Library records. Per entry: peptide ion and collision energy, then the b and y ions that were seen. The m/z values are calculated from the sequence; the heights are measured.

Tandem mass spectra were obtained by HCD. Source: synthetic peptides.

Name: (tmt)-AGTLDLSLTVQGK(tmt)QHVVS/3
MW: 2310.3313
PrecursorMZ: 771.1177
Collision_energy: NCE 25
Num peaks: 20
441.246 500 y4
492.295 500 y7++
556.325 250 y8++
569.304 167 y5
605.859 250 y9++
656.383 416 y10++
687.387 500 b5
712.925 167 y11++
756.441 416 y12++
800.472 167 b6
812.983 416 y13++
872.024 750 b13++
887.504 333 b7
926.562 167 y6
936.054 999 b14++
983.584 750 y7
1000.588 250 b8
1004.583 167 b15++
1101.635 167 b9
1111.642 416 y8

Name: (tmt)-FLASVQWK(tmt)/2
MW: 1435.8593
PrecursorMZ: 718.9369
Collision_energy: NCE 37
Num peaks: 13
376.276 669 y1
377.239 999 b1
490.323 609 b2
561.360 480 b3
562.355 689 y2
648.392 509 b4
690.414 430 y3
747.460 270 b5
789.482 140 y4
875.519 310 b6
876.514 400 y5
947.551 260 y6
1060.635 180 y7

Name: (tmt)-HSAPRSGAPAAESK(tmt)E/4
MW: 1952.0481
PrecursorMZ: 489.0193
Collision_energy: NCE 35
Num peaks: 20
148.060 110 y1
331.852 30 b8+++
364.203 10 b9+++
367.229 30 b1
387.882 10 b10+++
454.261 10 b2
461.756 10 b7++
497.275 769 b8++
505.318 180 y2
525.298 10 b3
545.801 100 b9++
581.320 999 b10++
592.350 430 y3
602.672 100 b14+++
616.839 509 b11++
681.360 150 b12++
714.886 20 y12++
721.393 130 y4
792.430 30 y5
993.543 10 b8

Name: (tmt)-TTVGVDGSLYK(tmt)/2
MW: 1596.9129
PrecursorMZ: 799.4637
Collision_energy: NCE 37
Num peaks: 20
331.218 549 b1
376.276 759 y1
432.266 829 b2
531.334 420 b3
539.339 609 y2
588.355 609 b4
652.423 240 y3
687.424 290 b5
739.455 130 y4
796.477 999 y5
802.451 799 b6
859.472 130 b7
911.504 440 y6
946.504 330 b8
1010.572 110 y7
1059.588 170 b9
1067.593 420 y8
1166.662 140 y9
1222.652 110 b10
1267.710 150 y10

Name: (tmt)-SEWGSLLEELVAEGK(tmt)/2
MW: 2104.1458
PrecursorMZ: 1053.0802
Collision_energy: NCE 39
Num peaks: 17
317.202 370 b1
376.276 519 y1
433.297 999 y2
446.245 919 b2
562.340 440 y3
632.324 410 b3
633.377 939 y4
689.346 350 b4
732.445 340 y5
776.378 819 b5
845.529 350 y6
889.462 609 b6
1002.546 669 b7
1103.615 230 y8
1131.588 400 b8
1260.631 569 b9
1373.715 250 b10

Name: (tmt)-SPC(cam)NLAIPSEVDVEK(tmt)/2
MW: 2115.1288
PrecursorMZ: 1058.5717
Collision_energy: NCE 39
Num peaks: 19
317.202 609 b1
376.276 539 y1
505.318 310 y2
574.286 90 b3
604.387 559 y3
688.329 380 b4
719.414 190 y4
801.413 490 b5
818.482 110 y5
872.450 959 b6
947.525 40 y6
985.534 450 b7
1034.557 50 y7
1131.609 999 y8
1244.694 120 y9
1298.661 20 b10
1315.731 100 y10
1428.815 30 y11
1512.757 20 b12

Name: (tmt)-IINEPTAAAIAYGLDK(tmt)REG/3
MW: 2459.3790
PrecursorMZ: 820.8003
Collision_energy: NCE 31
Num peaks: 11
343.254 307 b1
359.724 999 y4++
456.338 154 b2
699.424 230 b4
718.441 77 y4
881.488 307 y15++
1003.031 154 y17++
1059.573 230 y18++
1110.636 77 b9
1166.637 77 y8
1237.674 77 y9

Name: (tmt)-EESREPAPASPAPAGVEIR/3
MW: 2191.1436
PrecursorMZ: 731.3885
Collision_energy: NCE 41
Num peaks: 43
175.119 779 y1
288.203 999 y2
359.213 200 b1
366.198 330 b4++
371.216 140 y7++
430.719 130 b5++
479.246 100 b6++
488.255 270 b2
514.764 160 b7++
516.314 30 y4
563.291 130 b8++
573.336 180 y5
575.287 130 b3
598.809 150 b9++
642.325 260 b10++
644.373 200 y6
690.852 100 b11++
726.370 370 b12++
731.388 210 b4
741.425 559 y7
774.896 30 b13++
810.415 90 b14++
812.462 150 y8
838.926 190 b15++
852.955 60 y17++
860.431 50 b5
888.460 30 b16++
909.515 430 y9
917.476 30 y18++
952.981 30 b17++
957.484 10 b6
996.547 140 y10
1009.523 40 b18++
1028.521 60 b7
1067.584 90 y11
1125.574 10 b8
1164.637 190 y12
1196.611 20 b9
1235.674 30 y13
1283.643 30 b10
1332.727 140 y14
1451.733 20 b12
1461.770 20 y15

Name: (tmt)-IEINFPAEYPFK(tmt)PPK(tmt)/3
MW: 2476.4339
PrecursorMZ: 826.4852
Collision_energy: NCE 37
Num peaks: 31
285.694 20 y3++
343.254 160 b1
376.276 420 y1
464.323 110 y4++
472.297 360 b2
473.328 230 y2
537.857 20 y5++
570.381 999 y3
585.381 180 b3
586.384 500 y6++
667.915 170 y7++
699.424 460 b4
732.437 30 y8++
767.955 10 y9++
816.482 140 y10++
846.492 430 b5
890.016 30 y11++
927.639 70 y4
943.545 20 b6
947.037 20 y12++
954.537 160 b12++
1003.579 20 y13++
1014.582 80 b7
1068.101 10 y14++
1074.708 30 y5
1143.625 160 b8
1171.760 140 y6
1306.688 90 b9
1334.824 20 y7
1550.809 20 b11
1631.956 20 y10

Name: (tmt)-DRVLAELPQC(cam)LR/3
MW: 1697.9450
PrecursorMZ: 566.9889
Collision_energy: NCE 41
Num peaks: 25
175.119 290 y1
251.153 500 b2++
288.203 50 y2
300.687 110 b3++
337.176 170 y5++
357.229 170 b4++
392.748 250 b5++
448.234 120 y3
457.269 639 b6++
501.298 70 b2
513.811 240 b7++
562.337 30 b8++
576.292 230 y4
600.367 240 b3
626.367 40 b9++
673.345 999 y5
713.451 80 b4
784.488 110 b5
786.429 160 y6
913.530 340 b6
915.472 100 y7
986.509 80 y8
1026.615 40 b7
1099.593 20 y9
1198.661 30 y10